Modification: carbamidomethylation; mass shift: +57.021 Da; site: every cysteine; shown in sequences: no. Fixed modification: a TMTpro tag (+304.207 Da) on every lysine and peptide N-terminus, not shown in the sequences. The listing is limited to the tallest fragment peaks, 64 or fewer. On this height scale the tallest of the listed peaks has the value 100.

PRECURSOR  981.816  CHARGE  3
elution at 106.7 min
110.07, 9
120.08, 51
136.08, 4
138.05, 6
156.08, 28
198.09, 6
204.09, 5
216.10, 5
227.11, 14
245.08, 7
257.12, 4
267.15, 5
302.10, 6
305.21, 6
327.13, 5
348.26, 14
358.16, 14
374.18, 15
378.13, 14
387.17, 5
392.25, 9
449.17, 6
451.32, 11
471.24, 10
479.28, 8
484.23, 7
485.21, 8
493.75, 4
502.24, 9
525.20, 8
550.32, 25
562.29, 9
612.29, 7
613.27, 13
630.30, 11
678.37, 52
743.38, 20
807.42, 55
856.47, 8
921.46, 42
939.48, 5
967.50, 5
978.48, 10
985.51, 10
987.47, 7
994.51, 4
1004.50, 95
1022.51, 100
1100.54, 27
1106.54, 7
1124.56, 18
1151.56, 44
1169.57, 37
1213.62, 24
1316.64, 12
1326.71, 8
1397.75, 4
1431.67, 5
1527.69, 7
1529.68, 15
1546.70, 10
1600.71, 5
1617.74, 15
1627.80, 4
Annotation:
ion	m/z
y1	156.08
y2	227.11
y3	374.18
y4	502.24
y5	630.30
y6	743.38
y7	856.47
y8	985.51
y9	1100.54
y10	1213.62
y11	1326.71
y12	1397.75
y14	1627.80
b1	392.25
b2	479.28
b3	550.32
b4	678.37
b5	807.42
b6	921.46
b7	1022.51
b8	1169.57
b9	1316.64
b10	1431.67
b11	1546.70
b12	1617.74
y4-18	484.23
y4-17	485.21
y5-17	613.27
y8-18	967.50
b7-18	1004.50
b8-18	1151.56
b11-17	1529.68
b12-17	1600.71
a7	994.51
internal NT-18	198.09
internal NT	216.10
internal DE	245.08
internal QQ	257.12
internal DDA	302.10
internal IDE	358.16
internal FDD	378.13
internal FDDA	449.17
internal LIDE	471.24
internal FFDD	525.20
imm. H	110.07
imm. F	120.08
intact tag	305.21
What it could be:
#1 SSAQENTFFDDALIDELLQQFAH | almost certain
Organism: Rattus norvegicus
Peptide ends: one end was not made by the enzyme
Order taken from the database: none

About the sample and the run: Taxon: Rattus norvegicus. Recorded for this sample: material: hippocampus; time: aged (70 weeks old at start); tmt mix: ethanol gavage and water gavage rats; fraction: 24. The sample was digested using trypsin. The mass spectrometer was Q Exactive HF.